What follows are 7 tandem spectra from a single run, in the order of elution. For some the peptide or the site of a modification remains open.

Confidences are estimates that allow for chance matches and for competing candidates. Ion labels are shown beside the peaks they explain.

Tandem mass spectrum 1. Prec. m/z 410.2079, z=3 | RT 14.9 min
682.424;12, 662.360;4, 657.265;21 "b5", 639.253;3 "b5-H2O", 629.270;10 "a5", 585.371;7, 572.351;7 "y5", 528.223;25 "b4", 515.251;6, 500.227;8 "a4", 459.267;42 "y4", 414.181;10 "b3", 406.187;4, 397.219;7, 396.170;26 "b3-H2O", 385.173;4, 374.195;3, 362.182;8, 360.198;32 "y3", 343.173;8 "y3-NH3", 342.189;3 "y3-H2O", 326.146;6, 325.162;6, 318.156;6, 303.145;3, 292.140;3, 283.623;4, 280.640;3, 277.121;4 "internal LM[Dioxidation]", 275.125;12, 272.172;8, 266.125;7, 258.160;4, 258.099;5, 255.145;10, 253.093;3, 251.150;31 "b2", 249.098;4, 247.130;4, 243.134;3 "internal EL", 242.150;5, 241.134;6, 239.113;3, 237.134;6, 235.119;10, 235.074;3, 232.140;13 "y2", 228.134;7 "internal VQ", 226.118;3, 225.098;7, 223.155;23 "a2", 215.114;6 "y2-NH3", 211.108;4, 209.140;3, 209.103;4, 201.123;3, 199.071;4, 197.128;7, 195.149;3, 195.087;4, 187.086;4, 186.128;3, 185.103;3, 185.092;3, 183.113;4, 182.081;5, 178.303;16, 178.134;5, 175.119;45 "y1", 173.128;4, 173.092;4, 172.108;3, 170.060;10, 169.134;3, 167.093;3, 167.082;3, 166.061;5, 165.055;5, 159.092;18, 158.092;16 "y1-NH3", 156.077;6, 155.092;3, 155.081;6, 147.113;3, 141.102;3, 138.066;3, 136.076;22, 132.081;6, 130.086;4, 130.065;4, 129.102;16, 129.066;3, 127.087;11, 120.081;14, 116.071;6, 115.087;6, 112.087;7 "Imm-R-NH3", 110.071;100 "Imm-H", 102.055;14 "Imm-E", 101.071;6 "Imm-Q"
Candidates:
1. HLM[Dioxidation]NELVQGR [fairly high]
Intensity explained: 52%
Protein: Cryptocyanin (O3P69_003807, A0AAW0UFM7)
Order taken from the database: H1-L2

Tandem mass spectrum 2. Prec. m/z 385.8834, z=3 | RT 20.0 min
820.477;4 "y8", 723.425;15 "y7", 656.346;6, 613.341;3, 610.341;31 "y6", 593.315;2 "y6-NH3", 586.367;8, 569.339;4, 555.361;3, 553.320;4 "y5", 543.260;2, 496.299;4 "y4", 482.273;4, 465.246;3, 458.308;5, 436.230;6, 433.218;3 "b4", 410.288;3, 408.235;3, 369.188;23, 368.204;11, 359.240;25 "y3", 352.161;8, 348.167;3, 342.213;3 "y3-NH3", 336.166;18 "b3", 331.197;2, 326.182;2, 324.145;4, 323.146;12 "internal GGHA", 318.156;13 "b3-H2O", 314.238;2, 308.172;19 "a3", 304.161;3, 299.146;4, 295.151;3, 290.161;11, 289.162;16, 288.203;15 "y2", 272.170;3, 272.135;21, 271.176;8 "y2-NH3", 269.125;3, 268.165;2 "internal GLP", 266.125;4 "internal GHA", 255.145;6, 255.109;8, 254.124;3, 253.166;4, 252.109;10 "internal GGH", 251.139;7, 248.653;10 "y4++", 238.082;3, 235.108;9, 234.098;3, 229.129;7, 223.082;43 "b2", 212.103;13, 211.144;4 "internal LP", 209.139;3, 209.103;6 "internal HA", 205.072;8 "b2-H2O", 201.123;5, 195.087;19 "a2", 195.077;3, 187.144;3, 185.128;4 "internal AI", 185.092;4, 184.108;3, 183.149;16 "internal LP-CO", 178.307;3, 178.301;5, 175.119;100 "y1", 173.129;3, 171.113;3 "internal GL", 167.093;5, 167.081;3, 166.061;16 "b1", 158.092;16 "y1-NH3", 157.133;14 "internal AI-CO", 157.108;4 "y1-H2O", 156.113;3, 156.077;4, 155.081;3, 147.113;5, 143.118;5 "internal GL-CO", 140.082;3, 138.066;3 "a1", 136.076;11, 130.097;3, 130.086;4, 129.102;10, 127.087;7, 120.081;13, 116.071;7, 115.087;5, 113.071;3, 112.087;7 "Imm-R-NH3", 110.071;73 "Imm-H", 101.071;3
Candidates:
1. [Formyl]-HGLPLGGHAIR [fairly high]
Intensity explained: 61%
Protein: Peptidase C1A papain C-terminal domain-containing protein (O3P69_019610, A0AAW0SYC0)
Order taken from the database: none

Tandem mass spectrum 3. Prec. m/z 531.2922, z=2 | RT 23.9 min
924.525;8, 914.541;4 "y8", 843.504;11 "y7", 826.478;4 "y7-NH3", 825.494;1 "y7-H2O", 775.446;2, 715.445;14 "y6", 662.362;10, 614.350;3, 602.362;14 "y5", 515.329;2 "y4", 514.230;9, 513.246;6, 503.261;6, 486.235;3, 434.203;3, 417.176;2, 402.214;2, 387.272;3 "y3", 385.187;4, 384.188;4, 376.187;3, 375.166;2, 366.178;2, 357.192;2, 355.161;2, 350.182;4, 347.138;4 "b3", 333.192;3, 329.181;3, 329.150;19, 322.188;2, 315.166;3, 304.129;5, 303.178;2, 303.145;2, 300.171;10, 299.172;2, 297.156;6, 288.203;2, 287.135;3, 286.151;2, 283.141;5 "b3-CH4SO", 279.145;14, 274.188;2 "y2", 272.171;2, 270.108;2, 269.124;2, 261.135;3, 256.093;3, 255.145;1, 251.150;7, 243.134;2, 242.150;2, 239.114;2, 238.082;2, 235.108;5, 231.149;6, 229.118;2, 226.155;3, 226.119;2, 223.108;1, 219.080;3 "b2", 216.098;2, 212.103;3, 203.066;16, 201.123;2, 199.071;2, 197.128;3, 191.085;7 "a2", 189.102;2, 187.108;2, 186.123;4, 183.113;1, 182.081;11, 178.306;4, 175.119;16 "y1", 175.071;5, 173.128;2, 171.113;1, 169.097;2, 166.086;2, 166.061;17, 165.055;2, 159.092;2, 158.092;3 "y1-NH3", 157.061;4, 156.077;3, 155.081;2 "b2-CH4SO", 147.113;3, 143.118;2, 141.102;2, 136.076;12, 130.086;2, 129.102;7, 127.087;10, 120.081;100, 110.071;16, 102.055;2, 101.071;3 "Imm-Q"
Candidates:
1. M[Oxidation]AQLSQLVR [high]
Intensity explained: 18%
Protein: Vinculin (O3P69_016354, A0AAW0TDW0)
Order taken from the database: none

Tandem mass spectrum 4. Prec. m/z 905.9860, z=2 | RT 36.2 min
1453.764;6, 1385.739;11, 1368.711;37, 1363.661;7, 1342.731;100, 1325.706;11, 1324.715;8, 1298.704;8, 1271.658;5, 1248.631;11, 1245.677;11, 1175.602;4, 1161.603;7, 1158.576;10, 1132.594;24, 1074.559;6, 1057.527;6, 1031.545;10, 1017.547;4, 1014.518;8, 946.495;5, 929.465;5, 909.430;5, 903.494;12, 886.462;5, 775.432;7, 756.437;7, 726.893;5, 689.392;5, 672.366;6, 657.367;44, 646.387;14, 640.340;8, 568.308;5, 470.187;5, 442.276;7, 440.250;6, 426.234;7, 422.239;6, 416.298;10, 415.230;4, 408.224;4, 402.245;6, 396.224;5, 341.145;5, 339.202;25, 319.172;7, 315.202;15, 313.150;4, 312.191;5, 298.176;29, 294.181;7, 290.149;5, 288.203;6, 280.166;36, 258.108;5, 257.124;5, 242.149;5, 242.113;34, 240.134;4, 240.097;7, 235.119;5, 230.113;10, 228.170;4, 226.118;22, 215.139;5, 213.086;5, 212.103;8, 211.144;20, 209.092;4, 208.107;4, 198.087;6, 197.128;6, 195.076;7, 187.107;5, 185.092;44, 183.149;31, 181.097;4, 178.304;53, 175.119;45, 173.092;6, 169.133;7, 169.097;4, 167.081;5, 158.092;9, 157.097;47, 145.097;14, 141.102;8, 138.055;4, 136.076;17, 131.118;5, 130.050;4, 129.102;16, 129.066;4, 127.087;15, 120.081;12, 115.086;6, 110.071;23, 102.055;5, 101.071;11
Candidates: unidentified

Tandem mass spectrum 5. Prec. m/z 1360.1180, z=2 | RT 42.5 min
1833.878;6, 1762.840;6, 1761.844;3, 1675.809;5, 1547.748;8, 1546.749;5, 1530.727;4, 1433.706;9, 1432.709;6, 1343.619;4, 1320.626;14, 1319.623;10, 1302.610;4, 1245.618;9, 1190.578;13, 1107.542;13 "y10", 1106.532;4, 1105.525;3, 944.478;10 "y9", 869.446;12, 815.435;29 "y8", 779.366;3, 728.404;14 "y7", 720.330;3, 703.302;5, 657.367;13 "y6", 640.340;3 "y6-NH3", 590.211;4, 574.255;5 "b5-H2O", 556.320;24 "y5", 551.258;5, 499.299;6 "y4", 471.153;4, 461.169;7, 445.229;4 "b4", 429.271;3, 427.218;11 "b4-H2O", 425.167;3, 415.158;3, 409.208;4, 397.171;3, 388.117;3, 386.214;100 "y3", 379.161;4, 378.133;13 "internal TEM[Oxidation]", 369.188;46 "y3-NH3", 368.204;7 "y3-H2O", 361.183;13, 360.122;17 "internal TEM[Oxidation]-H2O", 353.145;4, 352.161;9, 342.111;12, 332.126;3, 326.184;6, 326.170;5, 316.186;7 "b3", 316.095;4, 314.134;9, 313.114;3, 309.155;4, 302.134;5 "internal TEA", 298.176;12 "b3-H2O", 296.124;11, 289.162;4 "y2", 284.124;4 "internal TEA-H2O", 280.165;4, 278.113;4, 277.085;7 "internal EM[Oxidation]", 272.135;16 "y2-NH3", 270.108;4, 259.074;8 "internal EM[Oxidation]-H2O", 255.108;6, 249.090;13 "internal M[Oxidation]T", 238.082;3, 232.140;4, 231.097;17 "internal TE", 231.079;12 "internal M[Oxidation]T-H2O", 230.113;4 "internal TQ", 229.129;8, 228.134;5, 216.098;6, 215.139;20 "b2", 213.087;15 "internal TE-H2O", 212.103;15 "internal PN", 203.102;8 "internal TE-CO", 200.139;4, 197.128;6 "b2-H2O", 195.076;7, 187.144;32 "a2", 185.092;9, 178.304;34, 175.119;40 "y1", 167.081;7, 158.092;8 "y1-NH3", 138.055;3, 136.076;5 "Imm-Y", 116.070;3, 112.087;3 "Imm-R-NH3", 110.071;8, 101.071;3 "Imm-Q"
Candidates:
1. TLTEM[Oxidation]TEATQN[Deamidated]LEMYESATGIPNR via the M+2 peak [medium]
2. TLTEM[Oxidation]TEATQ[Deamidated]NLEMYESATGIPNR via the M+2 peak [very low]
Protein: Cryptocyanin (O3P69_003807, A0AAW0UFM7)

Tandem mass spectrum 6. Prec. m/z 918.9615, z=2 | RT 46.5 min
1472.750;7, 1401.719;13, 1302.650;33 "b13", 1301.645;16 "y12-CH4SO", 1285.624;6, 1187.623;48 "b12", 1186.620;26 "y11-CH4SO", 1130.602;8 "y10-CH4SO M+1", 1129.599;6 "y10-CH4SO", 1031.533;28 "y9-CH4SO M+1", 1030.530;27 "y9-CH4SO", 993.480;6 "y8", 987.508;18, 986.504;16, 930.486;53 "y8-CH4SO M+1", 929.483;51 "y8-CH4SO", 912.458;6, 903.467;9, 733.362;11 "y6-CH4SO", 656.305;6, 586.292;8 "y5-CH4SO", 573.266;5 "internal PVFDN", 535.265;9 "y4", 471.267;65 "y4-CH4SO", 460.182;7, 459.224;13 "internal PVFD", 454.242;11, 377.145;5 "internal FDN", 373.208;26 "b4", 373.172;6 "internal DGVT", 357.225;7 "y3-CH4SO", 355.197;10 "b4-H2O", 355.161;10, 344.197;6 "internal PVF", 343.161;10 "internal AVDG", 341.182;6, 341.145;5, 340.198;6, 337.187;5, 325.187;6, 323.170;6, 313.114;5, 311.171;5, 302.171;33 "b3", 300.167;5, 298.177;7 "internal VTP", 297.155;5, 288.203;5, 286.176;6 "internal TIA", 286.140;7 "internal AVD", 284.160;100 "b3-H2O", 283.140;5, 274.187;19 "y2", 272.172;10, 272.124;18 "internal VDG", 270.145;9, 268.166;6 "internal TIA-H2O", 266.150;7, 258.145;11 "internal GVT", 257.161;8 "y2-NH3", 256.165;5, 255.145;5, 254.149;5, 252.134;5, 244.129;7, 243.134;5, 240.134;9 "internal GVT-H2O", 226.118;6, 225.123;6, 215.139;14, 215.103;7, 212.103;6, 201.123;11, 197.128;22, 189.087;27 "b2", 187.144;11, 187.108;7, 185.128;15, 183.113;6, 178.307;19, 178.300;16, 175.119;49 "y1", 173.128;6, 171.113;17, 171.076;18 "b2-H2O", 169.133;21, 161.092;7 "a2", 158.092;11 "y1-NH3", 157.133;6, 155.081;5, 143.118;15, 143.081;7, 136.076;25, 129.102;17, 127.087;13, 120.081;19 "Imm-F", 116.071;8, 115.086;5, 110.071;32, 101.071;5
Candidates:
1. STIAVDGVTPVFDNM[Oxidation]VR [high]
Intensity explained: 60%
Protein: Peptidase A1 domain-containing protein (O3P69_004967, A0AAW0UAD2)
Order taken from the database: S1-T2, V5-T9, P10-F12, N14-M15

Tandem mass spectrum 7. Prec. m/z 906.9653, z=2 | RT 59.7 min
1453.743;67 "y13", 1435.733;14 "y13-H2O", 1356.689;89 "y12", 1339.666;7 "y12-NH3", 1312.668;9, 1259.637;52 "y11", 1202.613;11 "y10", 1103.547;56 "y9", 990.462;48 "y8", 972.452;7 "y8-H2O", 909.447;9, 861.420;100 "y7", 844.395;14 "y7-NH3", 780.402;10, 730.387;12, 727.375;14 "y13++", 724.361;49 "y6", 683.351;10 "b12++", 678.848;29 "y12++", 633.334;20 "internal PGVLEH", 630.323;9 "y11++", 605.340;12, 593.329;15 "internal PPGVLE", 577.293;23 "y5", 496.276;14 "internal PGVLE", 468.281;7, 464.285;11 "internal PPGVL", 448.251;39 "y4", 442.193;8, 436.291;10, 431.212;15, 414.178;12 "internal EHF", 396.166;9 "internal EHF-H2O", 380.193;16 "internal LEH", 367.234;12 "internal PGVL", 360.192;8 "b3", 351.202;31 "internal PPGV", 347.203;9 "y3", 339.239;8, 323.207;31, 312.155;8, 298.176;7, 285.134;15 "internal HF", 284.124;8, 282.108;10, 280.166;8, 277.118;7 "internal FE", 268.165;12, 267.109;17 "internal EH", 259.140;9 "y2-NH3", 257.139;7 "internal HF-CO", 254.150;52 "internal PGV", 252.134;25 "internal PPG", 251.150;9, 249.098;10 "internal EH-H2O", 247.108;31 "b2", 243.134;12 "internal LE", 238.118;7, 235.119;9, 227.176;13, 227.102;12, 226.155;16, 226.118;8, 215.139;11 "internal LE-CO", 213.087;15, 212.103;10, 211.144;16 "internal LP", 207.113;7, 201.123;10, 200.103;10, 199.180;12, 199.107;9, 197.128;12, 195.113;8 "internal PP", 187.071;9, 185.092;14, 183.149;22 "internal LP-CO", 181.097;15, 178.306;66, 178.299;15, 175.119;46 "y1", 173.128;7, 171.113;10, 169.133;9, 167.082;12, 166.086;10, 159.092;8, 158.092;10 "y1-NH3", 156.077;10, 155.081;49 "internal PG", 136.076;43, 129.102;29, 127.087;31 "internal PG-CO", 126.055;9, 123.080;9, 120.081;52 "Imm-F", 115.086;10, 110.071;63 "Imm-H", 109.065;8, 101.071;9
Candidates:
1. [Formyl]-FALPPGVLEHFETATR [fairly high]
Intensity explained: 67%
Order taken from the database: F1-A2, A14-T15

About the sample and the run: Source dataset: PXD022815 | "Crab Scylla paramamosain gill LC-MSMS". Material from Scylla paramamosain was analysed. Digested with trypsin. Tandem mass spectra were obtained on Orbitrap Fusion Lumos by means of HCD fragmentation.